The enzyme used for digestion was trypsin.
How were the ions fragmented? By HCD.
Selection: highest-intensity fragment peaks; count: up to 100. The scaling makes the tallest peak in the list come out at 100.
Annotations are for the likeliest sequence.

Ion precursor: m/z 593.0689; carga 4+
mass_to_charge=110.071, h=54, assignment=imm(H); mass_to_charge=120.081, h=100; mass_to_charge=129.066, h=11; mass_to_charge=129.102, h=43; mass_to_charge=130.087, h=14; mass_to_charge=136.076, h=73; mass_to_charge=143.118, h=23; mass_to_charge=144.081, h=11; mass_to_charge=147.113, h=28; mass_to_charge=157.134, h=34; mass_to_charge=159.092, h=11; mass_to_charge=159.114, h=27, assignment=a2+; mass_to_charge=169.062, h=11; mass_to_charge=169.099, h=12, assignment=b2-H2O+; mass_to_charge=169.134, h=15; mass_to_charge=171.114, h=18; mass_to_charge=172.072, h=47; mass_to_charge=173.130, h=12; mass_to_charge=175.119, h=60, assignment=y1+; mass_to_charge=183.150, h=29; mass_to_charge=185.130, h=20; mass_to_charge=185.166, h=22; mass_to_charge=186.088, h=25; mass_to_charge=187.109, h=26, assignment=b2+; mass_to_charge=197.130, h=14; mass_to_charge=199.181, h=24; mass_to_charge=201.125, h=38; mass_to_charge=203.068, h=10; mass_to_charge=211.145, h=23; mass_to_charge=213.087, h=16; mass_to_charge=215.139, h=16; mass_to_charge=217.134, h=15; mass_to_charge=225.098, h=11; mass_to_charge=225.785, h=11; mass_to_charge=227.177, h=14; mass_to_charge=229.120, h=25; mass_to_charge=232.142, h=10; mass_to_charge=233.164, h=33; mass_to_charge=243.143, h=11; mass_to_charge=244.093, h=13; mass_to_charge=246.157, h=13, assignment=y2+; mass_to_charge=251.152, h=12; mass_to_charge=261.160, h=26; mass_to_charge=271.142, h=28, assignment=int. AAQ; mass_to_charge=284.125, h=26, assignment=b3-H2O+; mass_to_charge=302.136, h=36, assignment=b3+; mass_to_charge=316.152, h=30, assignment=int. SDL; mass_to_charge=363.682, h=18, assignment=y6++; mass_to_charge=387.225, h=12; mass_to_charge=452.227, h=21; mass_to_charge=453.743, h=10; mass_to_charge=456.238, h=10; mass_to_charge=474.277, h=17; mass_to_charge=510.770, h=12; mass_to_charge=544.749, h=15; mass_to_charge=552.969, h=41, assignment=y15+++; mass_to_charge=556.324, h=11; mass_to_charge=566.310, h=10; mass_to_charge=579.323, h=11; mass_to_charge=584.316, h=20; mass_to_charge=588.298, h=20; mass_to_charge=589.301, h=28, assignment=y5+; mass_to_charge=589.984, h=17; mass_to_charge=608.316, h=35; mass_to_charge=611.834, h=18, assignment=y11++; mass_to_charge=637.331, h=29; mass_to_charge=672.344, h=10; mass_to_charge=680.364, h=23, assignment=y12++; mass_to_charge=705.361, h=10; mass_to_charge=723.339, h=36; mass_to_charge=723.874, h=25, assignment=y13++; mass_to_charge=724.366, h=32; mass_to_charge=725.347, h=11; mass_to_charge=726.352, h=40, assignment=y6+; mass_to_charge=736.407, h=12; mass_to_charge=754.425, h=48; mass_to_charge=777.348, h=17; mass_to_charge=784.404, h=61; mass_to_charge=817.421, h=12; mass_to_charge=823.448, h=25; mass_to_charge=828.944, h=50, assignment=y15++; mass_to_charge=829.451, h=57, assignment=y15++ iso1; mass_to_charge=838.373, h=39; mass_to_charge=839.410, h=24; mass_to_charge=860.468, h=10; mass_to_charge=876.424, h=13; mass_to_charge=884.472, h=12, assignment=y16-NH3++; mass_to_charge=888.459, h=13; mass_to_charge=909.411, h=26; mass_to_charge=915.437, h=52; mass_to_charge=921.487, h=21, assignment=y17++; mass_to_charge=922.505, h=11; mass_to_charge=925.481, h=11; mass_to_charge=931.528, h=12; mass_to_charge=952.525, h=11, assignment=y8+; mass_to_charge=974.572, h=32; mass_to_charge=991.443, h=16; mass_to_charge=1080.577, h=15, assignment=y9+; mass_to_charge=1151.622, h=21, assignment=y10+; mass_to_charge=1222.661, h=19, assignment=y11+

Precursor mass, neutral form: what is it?
Computed: 2368.246 Da. Method: (m/z − 1.00728) × 4.

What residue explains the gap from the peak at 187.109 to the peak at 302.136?
They sit 115.027 apart, and that matches aspartate (D) (residue mass 115.027).

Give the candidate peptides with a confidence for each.
  VSDLLGQPLSHAAQLIHDEVAR (prob. 0.99)

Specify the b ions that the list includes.
b2 and b3.

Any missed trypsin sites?
None present.

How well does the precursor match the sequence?
Theoretical m/z = 593.0698, thus error = -1.4 ppm.

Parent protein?
Uncharacterized protein (TRAES_3BF045900020CFD_c1, A0A077RPU6), residues 320 to 341; number of other genes with the same peptide: 1.